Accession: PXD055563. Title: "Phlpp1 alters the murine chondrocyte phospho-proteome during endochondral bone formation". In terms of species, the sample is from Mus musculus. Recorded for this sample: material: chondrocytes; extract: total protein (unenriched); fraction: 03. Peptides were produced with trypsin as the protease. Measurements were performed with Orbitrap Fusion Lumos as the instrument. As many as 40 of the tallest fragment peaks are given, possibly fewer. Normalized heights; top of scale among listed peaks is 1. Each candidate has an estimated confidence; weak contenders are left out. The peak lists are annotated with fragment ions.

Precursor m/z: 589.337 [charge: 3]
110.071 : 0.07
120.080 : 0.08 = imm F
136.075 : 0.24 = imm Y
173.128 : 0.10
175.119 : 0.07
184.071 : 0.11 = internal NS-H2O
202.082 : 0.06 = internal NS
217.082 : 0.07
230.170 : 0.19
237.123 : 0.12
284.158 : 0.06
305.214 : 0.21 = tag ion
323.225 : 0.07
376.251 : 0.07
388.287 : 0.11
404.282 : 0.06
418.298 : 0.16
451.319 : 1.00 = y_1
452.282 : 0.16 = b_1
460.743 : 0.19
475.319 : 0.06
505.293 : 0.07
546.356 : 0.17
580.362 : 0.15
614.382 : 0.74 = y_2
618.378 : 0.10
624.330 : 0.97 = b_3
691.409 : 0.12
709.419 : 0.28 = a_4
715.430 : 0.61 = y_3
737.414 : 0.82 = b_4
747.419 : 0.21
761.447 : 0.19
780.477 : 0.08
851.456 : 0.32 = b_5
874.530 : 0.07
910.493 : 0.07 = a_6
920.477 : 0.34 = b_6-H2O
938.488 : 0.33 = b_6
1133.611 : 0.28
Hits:
#1 (tmtpro)-FDGLNSLTYK(tmtpro): 99%
Modified residues: a TMTpro tag on the N-terminus and a TMTpro tag on K10
Elemental formula: C69[13C]14H130N14[15N]4O23
Protein: Beta-1,4-galactosyltransferase 1 (B4galt1, P15535)
Protein positions: 369-378